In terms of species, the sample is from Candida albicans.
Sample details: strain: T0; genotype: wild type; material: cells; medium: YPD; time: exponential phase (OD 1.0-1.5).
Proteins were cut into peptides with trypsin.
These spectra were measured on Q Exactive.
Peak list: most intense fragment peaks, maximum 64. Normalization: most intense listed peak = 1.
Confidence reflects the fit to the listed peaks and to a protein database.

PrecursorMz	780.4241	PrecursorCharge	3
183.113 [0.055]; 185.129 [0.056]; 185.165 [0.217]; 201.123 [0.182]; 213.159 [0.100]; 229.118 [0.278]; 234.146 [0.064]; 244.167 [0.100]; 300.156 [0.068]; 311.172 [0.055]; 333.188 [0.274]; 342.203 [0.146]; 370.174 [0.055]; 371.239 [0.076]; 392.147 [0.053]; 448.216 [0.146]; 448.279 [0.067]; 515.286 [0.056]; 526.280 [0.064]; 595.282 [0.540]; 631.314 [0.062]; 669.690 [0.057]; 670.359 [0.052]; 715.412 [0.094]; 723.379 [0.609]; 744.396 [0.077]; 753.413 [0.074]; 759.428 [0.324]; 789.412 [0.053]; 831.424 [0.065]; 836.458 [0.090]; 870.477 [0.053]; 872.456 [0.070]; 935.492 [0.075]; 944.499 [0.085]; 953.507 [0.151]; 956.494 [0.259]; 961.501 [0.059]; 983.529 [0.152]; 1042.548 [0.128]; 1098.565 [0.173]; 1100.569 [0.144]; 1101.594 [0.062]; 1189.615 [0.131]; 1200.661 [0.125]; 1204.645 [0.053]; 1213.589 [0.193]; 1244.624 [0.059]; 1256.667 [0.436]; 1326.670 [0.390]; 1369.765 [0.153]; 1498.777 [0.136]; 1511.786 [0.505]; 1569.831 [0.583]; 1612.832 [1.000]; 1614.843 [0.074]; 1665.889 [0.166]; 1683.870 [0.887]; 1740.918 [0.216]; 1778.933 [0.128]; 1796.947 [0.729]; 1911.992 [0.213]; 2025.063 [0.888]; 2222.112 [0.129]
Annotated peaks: y2 +SK (234.146), y4 +TI (448.279), y7 +PVD (759.428), y8 +H[Carbamidomethyl] (953.507), y9 +F (1100.569), y11 +GV (1256.667), y12 +I (1369.765), y13 +E (1498.777), y14 +A (1569.831), y16++ +GI (870.477), y18 +TA (1911.992), y18++ (956.494), b2 +VL (213.159), y8-H2O (935.492), y15-NH3 (1665.889), y19-NH3++ (983.529), a2 (185.165), internal EIG (300.156)
Sequence: VLGSATAGIAEIGVFH[Carbamidomethyl]PVDTISK
Confidence: highly likely
Could also be: none close
Modified residues: carbamidomethylation on H16
Molecular formula: C105H171N27O33
Precursor error: -1.2 ppm
Cleavages seen: 12 of 22
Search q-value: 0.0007
Protein match: Mitochondrial thiamine pyrophosphate carrier 1 (YHM1, A0A1D8PPR4)
Species: Candida albicans
Order not shown by the fragments: V1-L2, G3-A5, T6-A7, G8-I9, G13-V14, P17-D19, T20-I21, S22-K23